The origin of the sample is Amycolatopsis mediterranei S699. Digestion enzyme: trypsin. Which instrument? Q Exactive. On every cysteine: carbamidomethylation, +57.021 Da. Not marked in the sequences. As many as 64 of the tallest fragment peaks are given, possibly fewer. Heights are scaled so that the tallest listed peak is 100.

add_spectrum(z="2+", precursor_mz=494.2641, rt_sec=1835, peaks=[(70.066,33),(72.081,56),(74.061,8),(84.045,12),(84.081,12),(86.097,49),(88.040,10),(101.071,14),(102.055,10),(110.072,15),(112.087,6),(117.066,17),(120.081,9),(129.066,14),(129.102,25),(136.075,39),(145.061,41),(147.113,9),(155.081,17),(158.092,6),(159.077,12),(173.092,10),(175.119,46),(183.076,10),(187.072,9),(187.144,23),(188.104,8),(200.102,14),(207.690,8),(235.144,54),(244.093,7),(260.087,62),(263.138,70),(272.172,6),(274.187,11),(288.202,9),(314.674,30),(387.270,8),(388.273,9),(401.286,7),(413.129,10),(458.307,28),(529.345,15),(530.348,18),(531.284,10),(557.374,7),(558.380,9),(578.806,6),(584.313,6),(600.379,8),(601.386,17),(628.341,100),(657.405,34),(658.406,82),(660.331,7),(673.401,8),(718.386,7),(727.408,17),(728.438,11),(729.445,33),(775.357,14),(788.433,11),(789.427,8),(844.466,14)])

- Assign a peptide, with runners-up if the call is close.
  #1 SGDAGAQLLR (99%)

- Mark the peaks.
  y_1 +R 175.119, y_2 +L 288.202, y_3 +L 401.286, y_4 +Q 529.345, y_5 +A 600.379, y_6 +G 657.405, y_7 +A 728.438, b_2 +SG 145.061, b_3 +D 260.087, y_1-NH3 158.092, a_2 117.066, internal AGA 200.102, internal GDA 244.093, imm(Q-NH3) 84.045, imm(L/I) 86.097, imm(D) 88.040, imm(Q) 101.071, imm(R-NH3) 112.087

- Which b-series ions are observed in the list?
  b2 and b3.

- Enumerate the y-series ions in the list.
  y1, y2, y3, y4, y5, y6 and y7.

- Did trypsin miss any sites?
  No.

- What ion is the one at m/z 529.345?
  m/z 529.345 is labelled y_4, which refers to the last 4 residues (QLLR), charge 1+.